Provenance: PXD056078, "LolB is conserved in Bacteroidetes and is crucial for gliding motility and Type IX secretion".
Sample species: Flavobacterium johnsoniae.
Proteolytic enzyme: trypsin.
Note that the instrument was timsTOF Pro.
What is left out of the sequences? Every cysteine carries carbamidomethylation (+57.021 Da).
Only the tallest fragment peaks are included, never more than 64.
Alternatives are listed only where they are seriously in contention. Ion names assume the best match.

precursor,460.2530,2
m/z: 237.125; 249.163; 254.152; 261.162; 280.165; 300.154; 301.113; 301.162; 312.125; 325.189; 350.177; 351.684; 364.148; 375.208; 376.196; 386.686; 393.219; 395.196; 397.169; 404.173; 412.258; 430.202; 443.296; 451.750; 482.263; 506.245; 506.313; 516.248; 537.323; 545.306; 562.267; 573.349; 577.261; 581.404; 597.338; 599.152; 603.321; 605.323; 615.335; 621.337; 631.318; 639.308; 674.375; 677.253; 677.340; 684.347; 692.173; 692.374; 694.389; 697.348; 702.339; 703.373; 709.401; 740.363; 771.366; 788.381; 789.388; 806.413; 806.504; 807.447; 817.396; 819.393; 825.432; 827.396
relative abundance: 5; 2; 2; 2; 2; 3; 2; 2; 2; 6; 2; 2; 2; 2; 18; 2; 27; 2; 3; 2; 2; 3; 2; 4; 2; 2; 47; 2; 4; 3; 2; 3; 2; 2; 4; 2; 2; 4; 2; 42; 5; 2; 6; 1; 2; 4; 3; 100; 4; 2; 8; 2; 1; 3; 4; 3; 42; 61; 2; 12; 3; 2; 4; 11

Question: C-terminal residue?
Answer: Arginine (R)

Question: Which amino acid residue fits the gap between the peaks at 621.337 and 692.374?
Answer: Spacing 71.037 -> alanine (A), residue mass 71.037.

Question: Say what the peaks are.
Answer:
- 692.374: y6
- 806.413: y7
- 506.313: y4
- 621.337: y5
- 789.388: y7-NH3
- 393.219: y3
- 376.196: y3-NH3
- 674.375: y6-H2O
- 300.154: ADL internal
- 397.169: b4-NH3
- 395.196: y7-NH3 2+
- 261.162: LF internal
- 603.321: y5-H2O
- 301.113: NAD internal

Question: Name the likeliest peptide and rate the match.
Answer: LNADLFAR
Estimated confidence: 0.99

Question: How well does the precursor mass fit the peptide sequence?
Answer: From the calculated m/z, 460.2534, an error of -0.9 ppm follows.

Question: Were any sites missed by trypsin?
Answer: No missed cleavages.

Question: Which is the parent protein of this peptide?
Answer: Peptidyl-dipeptidase Dcp (SAMN05444388_103420, A0A1M5LEU0), residues 105 to 112.